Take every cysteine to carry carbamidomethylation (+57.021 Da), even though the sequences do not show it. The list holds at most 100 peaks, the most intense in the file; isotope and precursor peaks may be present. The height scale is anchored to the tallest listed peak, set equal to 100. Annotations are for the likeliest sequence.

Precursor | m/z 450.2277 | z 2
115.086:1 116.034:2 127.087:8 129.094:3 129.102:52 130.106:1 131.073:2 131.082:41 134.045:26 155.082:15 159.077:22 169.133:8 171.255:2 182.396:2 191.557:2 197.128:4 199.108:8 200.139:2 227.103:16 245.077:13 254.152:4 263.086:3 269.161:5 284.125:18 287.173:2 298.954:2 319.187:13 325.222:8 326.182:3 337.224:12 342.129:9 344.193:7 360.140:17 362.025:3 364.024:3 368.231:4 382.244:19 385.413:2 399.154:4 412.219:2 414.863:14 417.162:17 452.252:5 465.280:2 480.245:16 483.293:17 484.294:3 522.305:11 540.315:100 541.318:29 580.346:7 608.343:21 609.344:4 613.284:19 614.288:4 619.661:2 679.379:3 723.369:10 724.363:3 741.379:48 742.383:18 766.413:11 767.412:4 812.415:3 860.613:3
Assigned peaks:
- y1 +D, 134.045
- y2 +E, 263.086
- y3 +P, 360.140
- y4 +G, 417.162
- y6 +PV, 613.284
- y7 +K, 741.379
- y8 +A, 812.415
- b2 +SA, 159.077
- b3 +K, 287.173
- b5 +PV, 483.293
- b6 +G, 540.315
- b7^2+ +P, 319.187
- b8 +E, 766.413
- y1-H2O, 116.034
- y2-H2O, 245.077
- y3-H2O, 342.129
- y4-H2O, 399.154
- y7-H2O, 723.369
- b3-H2O, 269.161
- b5-H2O, 465.280
- b6-H2O, 522.305
- a2, 131.082
- internal GP-CO, 127.087
- internal GP, 155.082
- internal PV-CO, 169.133
- internal PV, 197.128
- internal PE-CO, 199.108
- internal AK, 200.139
- internal PE, 227.103
- internal PVG, 254.152
- internal GPE, 284.125
- internal KPV, 325.222
- internal KPVG, 382.244
- internal PVGPE, 480.245
- b5 13C, 484.294
- b6 13C, 541.318
- y6 13C, 614.288
- y7 13C, 742.383
- b8 13C, 767.412
Proposed sequence: SAKPVGPED
Confidence in the match: 0.99
Molecular formula: C38H62N10O15
Precursor mass error: +1.4 ppm
Bonds covered: 7 of 8
Measured neutral mass: 898.441 Da

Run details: Sample source (organism): Homo sapiens. Fragmentation: HCD.